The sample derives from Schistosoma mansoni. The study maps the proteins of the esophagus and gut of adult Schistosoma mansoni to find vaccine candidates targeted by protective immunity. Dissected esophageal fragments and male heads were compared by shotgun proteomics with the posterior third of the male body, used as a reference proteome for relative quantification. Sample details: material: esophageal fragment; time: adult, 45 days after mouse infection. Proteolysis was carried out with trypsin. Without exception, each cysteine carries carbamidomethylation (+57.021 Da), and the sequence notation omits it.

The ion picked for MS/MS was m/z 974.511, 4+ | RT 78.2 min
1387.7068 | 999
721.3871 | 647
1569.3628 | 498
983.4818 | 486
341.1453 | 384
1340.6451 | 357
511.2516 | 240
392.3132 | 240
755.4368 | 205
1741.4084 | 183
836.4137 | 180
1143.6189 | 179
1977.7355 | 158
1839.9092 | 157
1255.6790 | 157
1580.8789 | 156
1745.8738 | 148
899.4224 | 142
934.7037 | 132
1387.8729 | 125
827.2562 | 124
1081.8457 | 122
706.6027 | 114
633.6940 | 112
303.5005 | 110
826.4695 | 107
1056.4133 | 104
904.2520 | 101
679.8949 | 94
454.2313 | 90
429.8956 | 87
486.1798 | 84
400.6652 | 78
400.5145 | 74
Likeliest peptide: VLISDSLATSRPVIQPVYYPNEINEIFDPISYNK - 60%
Assignments: internal PNE = 341.1453 | internal PNEI = 454.2313 | y4 = 511.2516 | y6 = 721.3871 | y7 = 836.4137 | y8 = 983.4818